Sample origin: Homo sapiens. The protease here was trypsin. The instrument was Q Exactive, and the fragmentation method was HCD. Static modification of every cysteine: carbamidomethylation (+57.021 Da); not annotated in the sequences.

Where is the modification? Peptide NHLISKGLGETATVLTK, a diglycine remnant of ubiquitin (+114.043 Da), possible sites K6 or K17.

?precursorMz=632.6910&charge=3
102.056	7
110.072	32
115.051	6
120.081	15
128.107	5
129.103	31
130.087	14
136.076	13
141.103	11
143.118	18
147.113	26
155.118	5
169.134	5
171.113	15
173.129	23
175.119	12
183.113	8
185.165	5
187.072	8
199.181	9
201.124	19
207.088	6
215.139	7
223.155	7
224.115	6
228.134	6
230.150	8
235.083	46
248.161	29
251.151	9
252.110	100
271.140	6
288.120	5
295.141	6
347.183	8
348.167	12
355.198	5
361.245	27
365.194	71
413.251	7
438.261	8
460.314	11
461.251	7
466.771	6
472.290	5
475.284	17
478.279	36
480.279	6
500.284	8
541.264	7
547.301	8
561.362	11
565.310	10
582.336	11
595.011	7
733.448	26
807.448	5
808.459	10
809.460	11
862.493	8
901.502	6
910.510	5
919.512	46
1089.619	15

Site = K6; peptide = NHLISK[GG]GLGETATVLTK. The assignment to K6 agrees with y2 at 248.161, y3 at 361.245 and y9 at 919.512, while the assignment to K17 does not.

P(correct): 0.99
Interpreted peaks:
imm E	102.056
imm H	110.072
y1-H2O	129.103
y1-NH3	130.087
GL-CO internal	143.118
y1	147.113
GL internal	171.113
IS-CO internal	173.129
IS-H2O internal	183.113
GE internal	187.072
IS internal	201.124
LT internal	215.139
HL-CO internal	223.155
a2	224.115
GLG internal	228.134
y2-H2O	230.150
b2-NH3	235.083
y2	248.161
HL internal	251.151
b2	252.110
GET internal	288.120
b3-H2O	347.183
b3-NH3	348.167
y3	361.245
b3	365.194
K[GG]GL internal	413.251
y4	460.314
b4-NH3	461.251
b4	478.279
b8-H2O^2	480.279
ISK[GG]G internal	500.284
b5-H2O	547.301
y5	561.362
b5	565.310
y7	733.448
b6	807.448
y8	862.493
y9-H2O	901.502
y9	919.512
y11	1089.619